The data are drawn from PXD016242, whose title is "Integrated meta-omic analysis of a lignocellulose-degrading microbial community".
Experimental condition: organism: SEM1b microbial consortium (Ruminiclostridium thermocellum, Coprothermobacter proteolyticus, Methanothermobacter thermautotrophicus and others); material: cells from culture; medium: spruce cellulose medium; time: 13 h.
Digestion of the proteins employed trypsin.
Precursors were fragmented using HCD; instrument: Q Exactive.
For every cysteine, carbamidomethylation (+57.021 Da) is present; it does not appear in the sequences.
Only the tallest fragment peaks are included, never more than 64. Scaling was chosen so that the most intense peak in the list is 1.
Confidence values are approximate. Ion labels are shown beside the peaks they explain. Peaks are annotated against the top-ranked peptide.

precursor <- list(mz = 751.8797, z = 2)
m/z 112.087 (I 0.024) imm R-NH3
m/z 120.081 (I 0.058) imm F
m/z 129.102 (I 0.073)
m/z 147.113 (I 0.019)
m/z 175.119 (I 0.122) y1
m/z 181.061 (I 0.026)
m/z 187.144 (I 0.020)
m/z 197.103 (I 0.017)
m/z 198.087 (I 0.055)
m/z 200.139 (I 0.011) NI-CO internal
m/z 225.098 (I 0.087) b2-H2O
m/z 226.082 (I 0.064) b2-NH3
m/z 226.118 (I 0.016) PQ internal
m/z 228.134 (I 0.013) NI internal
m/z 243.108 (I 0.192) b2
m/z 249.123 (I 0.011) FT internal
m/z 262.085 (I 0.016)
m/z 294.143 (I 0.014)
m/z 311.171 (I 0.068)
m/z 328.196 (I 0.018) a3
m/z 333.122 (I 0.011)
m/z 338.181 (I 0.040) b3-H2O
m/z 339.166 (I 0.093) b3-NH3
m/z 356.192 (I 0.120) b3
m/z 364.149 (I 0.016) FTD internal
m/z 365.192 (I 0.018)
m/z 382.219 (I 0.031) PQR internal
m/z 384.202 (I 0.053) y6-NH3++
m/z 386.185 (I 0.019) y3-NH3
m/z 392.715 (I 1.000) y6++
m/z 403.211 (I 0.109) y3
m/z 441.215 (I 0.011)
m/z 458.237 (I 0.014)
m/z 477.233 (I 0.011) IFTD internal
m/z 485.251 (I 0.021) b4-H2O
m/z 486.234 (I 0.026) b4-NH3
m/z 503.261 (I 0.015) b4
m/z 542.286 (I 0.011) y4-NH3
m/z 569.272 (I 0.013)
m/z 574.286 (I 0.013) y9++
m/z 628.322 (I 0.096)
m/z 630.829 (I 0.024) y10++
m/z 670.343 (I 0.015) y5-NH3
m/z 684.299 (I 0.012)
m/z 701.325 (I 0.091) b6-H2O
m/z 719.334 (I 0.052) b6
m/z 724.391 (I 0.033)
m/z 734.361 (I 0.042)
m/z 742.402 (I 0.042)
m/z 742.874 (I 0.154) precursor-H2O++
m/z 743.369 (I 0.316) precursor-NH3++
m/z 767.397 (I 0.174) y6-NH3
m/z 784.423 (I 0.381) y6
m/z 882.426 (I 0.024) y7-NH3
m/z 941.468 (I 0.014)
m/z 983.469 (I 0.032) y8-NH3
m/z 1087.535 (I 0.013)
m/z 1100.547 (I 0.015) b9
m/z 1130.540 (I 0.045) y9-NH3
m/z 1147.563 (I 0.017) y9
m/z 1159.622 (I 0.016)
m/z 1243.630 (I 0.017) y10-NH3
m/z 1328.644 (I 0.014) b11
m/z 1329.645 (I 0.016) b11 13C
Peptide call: QNIFTDPQRPMR (confidence 99%)
Mods: none
Formula: C64H103N21O19S
Precursor mass error: -0.8 ppm
Cleavages seen: 6 of 11
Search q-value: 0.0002
From protein: Corrinoid/iron-sulfur protein large subunit (acsC, F4LVQ0)
Residues: 312-323
Organism: Tepidanaerobacter acetatoxydans
Precursor neutral mass: 1501.745 Da
Residues whose order the peaks leave open: Q1-N2, T5-D6, P7-R9, P10-M11